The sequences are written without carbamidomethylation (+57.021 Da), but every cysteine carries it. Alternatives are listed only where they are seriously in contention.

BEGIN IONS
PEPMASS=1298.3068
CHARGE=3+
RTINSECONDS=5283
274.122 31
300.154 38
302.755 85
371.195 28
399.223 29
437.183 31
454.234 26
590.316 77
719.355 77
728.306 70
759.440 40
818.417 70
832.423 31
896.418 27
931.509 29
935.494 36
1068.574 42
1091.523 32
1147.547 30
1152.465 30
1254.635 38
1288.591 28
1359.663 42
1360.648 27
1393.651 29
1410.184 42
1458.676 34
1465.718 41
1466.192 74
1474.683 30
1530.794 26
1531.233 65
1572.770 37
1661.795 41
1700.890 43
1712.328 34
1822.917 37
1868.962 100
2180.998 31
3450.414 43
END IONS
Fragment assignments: y5+ 590.316 | y6+ 719.355 | y24-NH3++ 1466.192 | y7+ 818.417 | y25++ 1531.233 | y22++ 1359.663 | y9+ 1068.574 | y23++ 1410.184 | y24-H2O++ 1465.718 | y27++ 1661.795 | y10+ 1254.635 | internal-ALD 300.154 | y13+ 1572.770 | y15+ 1822.917 | y28++ 1712.328 | y18+ 2180.998 | b8+ 832.423 | y19++ 1147.547 | y24++ 1474.683 | b4+ 399.223 | y8+ 931.509 | internal-ALDA 371.195
Candidate peptides: {"VALDATNFLQ(deam)TNYFINEDHLNGFWHIVESEINK": "85%", "VALDATNFLQTN(deam)YFINEDHLNGFWHIVESEINK": "10%"}
These differ only in where the modification sits.
PTMs: deamidation on Q10
Elemental formula: C178H258N44O55
Calculated monoisotopic mass: 3891.8744 Da
Precursor error: +6.2 ppm
Share of listed intensity explained: 57%
Bond coverage: 17 of 32
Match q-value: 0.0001
From protein: Apolipophorins (apolpp, Q9V496)
Location: 2401-2433
Taxon: Drosophila melanogaster

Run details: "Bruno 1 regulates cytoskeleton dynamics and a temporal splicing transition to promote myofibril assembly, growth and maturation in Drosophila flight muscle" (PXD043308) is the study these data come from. Organism(s): Drosophila melanogaster. The sample: material: flight muscle. Proteins were digested with trypsin. Which instrument and fragmentation? Q Exactive HF and HCD.